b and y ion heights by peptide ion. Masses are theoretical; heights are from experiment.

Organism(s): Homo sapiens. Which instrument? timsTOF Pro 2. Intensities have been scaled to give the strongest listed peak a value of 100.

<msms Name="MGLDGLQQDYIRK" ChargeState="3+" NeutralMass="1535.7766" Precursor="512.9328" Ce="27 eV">
<peak_mz>302.153 303.214 416.298 417.180 474.202 532.298 560.809 579.361 618.323 674.865 694.388 703.375 715.344 822.447 843.403 950.505 958.430 1063.589</peak_mz>
<i>22.5 51.7 30.0 31.7 27.9 45.0 46.7 22.5 56.7 100.0 35.8 57.5 34.6 45.4 3.8 22.1 48.3 50.0</i>
<ion>"b3" "y2" "y3" "b4" "b5" "y8++" "y9++" "y4" "y10++" "y11++" "y5" "y12++" "b7" "y6" "b8" "y7" "b9" "y8"</ion>
</msms>

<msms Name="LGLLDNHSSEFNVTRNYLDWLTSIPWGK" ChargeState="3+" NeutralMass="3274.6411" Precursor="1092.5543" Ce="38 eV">
<peak_mz>390.214 487.266 850.442 1095.035 1395.198</peak_mz>
<i>100.0 77.7 94.6 34.8 91.9</i>
<ion>"y3" "y4" "b8" "b19++" "b24++"</ion>
</msms>

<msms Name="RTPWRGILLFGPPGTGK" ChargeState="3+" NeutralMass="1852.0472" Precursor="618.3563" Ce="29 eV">
<peak_mz>204.134 305.182 349.198 459.256 493.787 541.288 547.335 556.309 613.330 620.869 649.380 697.906 746.433 760.399 774.944 798.456 825.467 848.980 853.978 873.483 1099.651 1156.672</peak_mz>
<i>34.5 28.4 42.8 36.0 48.9 39.4 43.2 19.3 21.6 28.8 100.0 38.6 15.9 34.5 25.8 29.9 36.4 34.8 37.5 26.9 11.7 24.2</i>
<ion>"y2" "y3" "b5++" "y5" "y10++" "b4" "b9++" "y6" "y7" "b10++" "b11++" "b12++" "b13++" "y8" "b14++" "y15++" "b15++" "y16++" "b16++" "y9" "y11" "y12"</ion>
</msms>

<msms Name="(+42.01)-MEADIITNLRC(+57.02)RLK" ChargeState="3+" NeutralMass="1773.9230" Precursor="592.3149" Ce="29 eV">
<peak_mz>303.101 374.138 480.282 489.165 530.806 587.348 602.249 643.890 701.403 715.333 736.922 801.443</peak_mz>
<i>59.9 26.6 45.2 26.2 57.5 100.0 17.1 89.3 41.7 35.3 57.5 76.6</i>
<ion>"b2" "b3" "y7++" "b4" "y8++" "y9++" "b5" "y10++" "y11++" "b6" "y12++" "y13++"</ion>
</msms>

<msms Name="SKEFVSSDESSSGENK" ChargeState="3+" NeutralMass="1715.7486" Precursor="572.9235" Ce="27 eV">
<peak_mz>447.220 492.245 534.252 591.314 621.284 678.346 708.316 765.378 837.358 880.405 952.385 1009.447</peak_mz>
<i>36.9 54.2 55.4 66.1 55.4 100.0 68.5 29.2 28.6 23.8 39.9 64.9</i>
<ion>"y4" "b4" "y5" "b5" "y6" "b6" "y7" "b7" "y8" "b8" "y9" "b9"</ion>
</msms>